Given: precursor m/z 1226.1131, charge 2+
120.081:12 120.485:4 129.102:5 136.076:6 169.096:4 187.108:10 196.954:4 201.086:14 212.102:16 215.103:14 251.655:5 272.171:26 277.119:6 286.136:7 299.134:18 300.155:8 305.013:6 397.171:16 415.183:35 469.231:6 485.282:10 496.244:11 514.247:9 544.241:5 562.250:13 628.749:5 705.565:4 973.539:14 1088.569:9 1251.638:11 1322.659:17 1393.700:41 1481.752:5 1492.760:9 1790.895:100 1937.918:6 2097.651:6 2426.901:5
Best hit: EAVDVFPNSVAAYDFLEVNVPR (99%)
Mods: none | Intensity explained: 83% | Backbone bonds with an ion: 13 of 21 | Neutral mass: 2450.212 Da
Interpreted peaks: imm(F) (120.08), imm(Y) (136.08), int SV-H2O (169.10), int SV (187.11), b2 (201.09), int PN (212.10), int VD (215.10), y2 (272.17), int AVD (286.14), int PNS (299.13), b3 (300.16), b4-H2O (397.17), b4 (415.18), y4 (485.28), b5-H2O (496.24), b5 (514.25), y8 (973.54), y9 (1088.57), y10 (1251.64), y11 (1322.66), y12 (1393.70), y13 (1492.76), y16 (1790.90)

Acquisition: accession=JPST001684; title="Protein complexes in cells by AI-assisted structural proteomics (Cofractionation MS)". The sample under study is from Bacillus subtilis subsp. subtilis str. 168. enzyme=trypsin. Analysis was carried out on Q Exactive.